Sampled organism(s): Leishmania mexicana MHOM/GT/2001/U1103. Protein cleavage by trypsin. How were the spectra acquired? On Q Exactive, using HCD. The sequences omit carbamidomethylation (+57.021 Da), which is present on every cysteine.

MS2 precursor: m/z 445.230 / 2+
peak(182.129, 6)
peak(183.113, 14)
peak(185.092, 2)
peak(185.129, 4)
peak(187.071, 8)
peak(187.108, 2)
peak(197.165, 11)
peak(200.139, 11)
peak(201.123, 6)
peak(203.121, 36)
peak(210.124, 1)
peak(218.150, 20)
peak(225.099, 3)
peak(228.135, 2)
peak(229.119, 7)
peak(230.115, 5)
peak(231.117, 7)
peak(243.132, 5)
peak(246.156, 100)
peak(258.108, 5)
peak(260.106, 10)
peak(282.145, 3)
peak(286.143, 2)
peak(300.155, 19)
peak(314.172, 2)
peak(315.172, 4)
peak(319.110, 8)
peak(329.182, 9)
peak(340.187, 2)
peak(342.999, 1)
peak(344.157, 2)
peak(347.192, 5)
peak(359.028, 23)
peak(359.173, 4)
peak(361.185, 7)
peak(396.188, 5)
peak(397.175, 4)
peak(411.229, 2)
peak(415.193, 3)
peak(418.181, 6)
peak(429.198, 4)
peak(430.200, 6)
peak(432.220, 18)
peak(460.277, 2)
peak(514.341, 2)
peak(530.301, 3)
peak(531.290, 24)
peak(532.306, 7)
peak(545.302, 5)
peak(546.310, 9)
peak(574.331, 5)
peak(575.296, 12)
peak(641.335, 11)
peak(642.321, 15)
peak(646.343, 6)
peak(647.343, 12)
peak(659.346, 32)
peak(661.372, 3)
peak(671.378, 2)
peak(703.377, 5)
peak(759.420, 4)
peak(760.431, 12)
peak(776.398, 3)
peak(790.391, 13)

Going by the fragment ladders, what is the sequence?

Precursor at m/z 445.230 and 2+, hence neutral mass 888.445 Da.

y-ion series, C-terminus onward, starting at 19.018 (water plus a proton):
y2 246.156: +227.138 = a gap that fits A + R, or L/I + N, or Q + V (order open)
y3 361.185: +115.029 = D
y4 432.220: +71.035 = A
y5 531.290: +99.070 = V
y6 659.346: +128.056 = Q
y7 790.391: +131.045 = M
MH+ exceeds the last y ion by 99.06, corresponding to V

Series: b; read from: N-terminus; start: a proton (1.007):
b2 231.117: +230.110 = a gap that fits E + T, or M + V (order open)
b3 359.173: +128.056 = Q

These singly charged ions give only part of the sequence: VMQVAD[gap 227.138].

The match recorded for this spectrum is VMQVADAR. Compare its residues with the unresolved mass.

227.138 Da is AR, whose residues add up to 227.138.
The peptide's calculated mass is 888.449 Da.

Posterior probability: 99%
Annotated peaks: 187.071 int AD | 200.139 int QV-CO | 203.121 a2 | 228.135 int QV | 231.117 b2 | 246.156 y2 | 258.108 int ADA | 260.106 int MQ | 344.157 y3-NH3 | 359.173 b3 | 361.185 y3 | 415.193 y4-NH3 | 432.220 y4 | 531.290 y5 | 641.335 y6-H2O | 642.321 y6-NH3 | 659.346 y6 | 790.391 y7
Probably mixed in: KLDALEAK/2 at m/z 444.26, with 218.150 y2 | 347.192 y3 | 460.277 y4 | 646.343 y6 | 759.420 y7